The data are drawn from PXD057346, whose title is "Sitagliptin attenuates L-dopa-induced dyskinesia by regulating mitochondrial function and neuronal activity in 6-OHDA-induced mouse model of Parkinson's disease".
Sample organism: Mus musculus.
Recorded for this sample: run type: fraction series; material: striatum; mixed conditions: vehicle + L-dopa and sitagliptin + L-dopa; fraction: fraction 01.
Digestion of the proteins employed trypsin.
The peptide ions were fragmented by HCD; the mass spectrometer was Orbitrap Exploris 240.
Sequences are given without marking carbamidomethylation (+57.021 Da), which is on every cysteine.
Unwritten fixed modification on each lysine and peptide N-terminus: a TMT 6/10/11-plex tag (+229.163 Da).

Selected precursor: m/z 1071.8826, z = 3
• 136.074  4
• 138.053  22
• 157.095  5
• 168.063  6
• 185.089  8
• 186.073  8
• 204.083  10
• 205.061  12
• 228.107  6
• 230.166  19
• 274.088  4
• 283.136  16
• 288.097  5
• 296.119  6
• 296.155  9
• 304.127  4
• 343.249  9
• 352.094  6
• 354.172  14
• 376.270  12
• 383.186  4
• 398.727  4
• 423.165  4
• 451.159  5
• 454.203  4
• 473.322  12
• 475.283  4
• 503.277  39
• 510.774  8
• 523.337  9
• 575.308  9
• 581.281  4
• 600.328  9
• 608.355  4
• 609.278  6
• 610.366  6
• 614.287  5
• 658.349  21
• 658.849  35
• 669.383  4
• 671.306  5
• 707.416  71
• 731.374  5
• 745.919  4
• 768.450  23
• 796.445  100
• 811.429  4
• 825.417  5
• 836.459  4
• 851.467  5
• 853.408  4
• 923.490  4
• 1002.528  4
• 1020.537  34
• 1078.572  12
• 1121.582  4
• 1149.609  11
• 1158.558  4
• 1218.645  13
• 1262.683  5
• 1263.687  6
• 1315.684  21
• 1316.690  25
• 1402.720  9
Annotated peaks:
376.27: y1
523.34: y2
610.37: y3
707.42: y4
836.46: y5
923.49: y6
1020.54: y7
510.77: y7^2
1121.58: y8
1218.65: y9
1315.68: y10
658.35: y10^2
1402.72: y11
343.25: b1
503.28: b2
600.33: b3
796.45: b5
1078.57: b8
1149.61: b9
1262.68: b10
1002.53: y7-H2O
475.28: a2
768.45: a5
157.10: int(SP-CO)
185.09: int(SP)
205.06: int(M(+15.99)G)
283.14: int(PGQ)
296.16: int(PPT)
304.13: int(GM(+15.99)V)
352.09: int(M(+15.99)GM(+15.99))
354.17: int(PGQA)
383.19: int(SPPT)
451.16: int(M(+15.99)GM(+15.99)V)
454.20: int(CPPV)
609.28: int(PPTPSE)
614.29: int(PGQALM(+15.99))
230.17: cleaved tag
1263.69: b10+i
1316.69: y10+i
Call: LCPPVPGQALM(+15.99)GM(+15.99)VVSPPTPSEPSFK - confident, 99%
Monoisotopic mass: 3212.6689 Da
Matched intensity: 76%
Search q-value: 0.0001
Source protein: Alanine aminotransferase 1 (Gpt, Q8QZR5)
Position in protein: 348-373
Protein's organism: Mus musculus
Measured neutral mass: 3212.626 Da
Order taken from the database: P4-V5, P6-Q8, M11-V15